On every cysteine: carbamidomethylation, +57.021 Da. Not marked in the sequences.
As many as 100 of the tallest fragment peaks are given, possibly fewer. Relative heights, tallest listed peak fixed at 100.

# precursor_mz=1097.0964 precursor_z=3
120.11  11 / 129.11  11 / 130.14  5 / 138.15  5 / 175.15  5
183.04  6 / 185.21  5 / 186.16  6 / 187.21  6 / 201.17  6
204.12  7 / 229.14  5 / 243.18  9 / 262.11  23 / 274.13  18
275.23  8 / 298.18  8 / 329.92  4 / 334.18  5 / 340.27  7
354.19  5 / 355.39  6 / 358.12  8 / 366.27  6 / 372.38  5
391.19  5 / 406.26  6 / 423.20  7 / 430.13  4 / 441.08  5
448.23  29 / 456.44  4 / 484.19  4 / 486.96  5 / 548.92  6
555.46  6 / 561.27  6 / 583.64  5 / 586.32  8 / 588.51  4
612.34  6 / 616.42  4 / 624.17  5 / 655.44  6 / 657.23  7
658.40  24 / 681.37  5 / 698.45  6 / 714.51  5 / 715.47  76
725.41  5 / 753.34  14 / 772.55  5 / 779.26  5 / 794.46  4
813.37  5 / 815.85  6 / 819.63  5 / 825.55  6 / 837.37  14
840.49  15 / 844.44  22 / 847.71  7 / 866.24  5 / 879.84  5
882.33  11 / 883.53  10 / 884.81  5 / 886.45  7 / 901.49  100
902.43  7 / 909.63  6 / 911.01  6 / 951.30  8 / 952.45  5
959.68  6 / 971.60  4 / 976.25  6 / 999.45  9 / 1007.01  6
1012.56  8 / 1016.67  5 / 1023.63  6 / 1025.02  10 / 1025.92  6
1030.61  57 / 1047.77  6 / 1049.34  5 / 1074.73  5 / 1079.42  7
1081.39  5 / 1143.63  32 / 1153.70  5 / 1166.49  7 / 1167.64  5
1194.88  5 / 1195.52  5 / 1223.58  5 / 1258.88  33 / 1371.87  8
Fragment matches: y(1) +R 175.15, y(2) +S 262.11, y(3) +E 391.19, y(4) +G 448.23, y(5) +L 561.27, y(6) +P 658.40, y(7) +G 715.47, y(7)^2+ 358.12, y(8) +E 844.44, y(9) +G 901.49, y(10) +E 1030.61, y(11) +L 1143.63, y(12) +D 1258.88, y(13) +L 1371.87, b(3) +SEH 354.19, b(22)^2+ 1223.58, y(7)-NH3 698.45, y(10)-H2O 1012.56, b(4)-H3PO4 423.20, b(5)-H3PO4 586.32, b(6)-H3PO4 753.34, b(7)-H3PO4 882.33, b(8)-H2O 1049.34, b(17)-H3PO4^2+ 911.01, b(19)-H3PO4^2+ 1025.02, b(20)-H3PO4^2+ 1081.39, F immonium 120.11, y(9) isotope 902.43
Putative peptide: SEHS[+79.9663]YS[+79.9663]ESGASGSSFEELDLEGEGPLGESR
Conf.: 0.40
Next best: SEHSYS[+79.9663]ES[+79.9663]GASGSSFEELDLEGEGPLGESR [0.15]; SEHS[+79.9663]YSES[+79.9663]GASGSSFEELDLEGEGPLGESR [0.10]; S[+79.9663]EHSYS[+79.9663]ESGASGSSFEELDLEGEGPLGESR [0.05]
The fragments leave the site open.

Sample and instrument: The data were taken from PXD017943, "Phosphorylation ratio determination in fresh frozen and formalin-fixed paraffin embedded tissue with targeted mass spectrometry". Origin (species): Homo sapiens. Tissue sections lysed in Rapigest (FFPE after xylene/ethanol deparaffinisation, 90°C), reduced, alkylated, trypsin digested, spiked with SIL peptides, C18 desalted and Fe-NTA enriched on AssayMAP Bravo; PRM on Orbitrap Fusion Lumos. Recorded for this sample: material: fresh frozen brain tissue; clinical group: glioblastoma multiforme. The measurements were made on Orbitrap Fusion Lumos. MS2 resolution: low (0.5 m/z tolerance).